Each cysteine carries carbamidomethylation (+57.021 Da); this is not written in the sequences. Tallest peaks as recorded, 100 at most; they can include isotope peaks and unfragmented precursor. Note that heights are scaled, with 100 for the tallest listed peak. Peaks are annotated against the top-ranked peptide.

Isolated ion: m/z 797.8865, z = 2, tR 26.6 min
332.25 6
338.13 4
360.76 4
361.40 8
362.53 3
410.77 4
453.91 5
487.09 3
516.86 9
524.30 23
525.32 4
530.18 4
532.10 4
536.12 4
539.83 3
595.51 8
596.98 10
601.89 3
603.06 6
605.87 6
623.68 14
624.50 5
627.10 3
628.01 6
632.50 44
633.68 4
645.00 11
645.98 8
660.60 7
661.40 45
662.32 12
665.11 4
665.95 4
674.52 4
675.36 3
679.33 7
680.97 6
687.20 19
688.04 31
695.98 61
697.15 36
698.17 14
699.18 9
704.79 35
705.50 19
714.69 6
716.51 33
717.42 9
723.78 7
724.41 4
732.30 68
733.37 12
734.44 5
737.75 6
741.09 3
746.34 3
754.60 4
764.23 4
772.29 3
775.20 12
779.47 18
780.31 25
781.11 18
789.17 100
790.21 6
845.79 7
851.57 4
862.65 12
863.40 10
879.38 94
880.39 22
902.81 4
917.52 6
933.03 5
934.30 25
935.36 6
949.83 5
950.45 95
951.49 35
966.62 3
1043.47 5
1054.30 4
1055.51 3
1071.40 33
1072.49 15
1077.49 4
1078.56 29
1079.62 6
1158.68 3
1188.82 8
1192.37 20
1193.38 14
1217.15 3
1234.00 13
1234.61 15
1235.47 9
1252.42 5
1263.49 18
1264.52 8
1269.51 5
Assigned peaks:
* 789.17 = precursor-H2O++
* 950.45 = y7
* 879.38 = y6
* 732.30 = y5
* 695.98 = b12++
* 661.40 = y4
* 632.50 = y10++
* 951.49 = y7 M+1
* 1071.40 = b10
* 716.51 = b7
* 1078.56 = y8
* 934.30 = b9
* 524.30 = y3
* 880.39 = y6 M+1
* 1192.37 = y9
* 1263.49 = y10
* 1072.49 = b10 M+1
* 1234.61 = b11
* 1193.38 = y9 M+1
* 662.32 = y4 M+1
* 733.37 = y5 M+1
* 596.98 = y9++
* 863.40 = b8
* 1235.47 = b11 M+1
* 717.42 = b7 M+1
* 361.40 = y2
* 1264.52 = y10 M+1
* 1079.62 = y8 M+1
* 917.52 = b9-NH3
* 935.36 = b9 M+1
* 332.25 = b3
* 525.32 = y3 M+1
Putative peptide: MAEANKAFAHYRW (very high)
Modified residues: none
Theoretical neutral mass: 1593.7511 Da
Precursor mass error: +4.6 ppm
Intensity explained: 63%
Protein match: Small ribosomal subunit protein uS7 (rpsG, A0A2T5IPA7)
Position in protein: 144-156
Protein's organism: Trichococcus patagoniensis
Stretches of unproven order: M1-E3

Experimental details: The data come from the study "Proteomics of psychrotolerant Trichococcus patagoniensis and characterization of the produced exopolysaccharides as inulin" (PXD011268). Source organism: Trichococcus patagoniensis. The sample: strain: DSM 18806T; material: cells; treatment: growth at 0 °C; extract: French press lysate, in-gel tryptic digest; fraction: gel slice d. The digesting enzyme was trypsin. The spectra come from LTQ Orbitrap, and fragmentation was by CID. Fragments were measured at unit resolution, so match them within 0.5 m/z.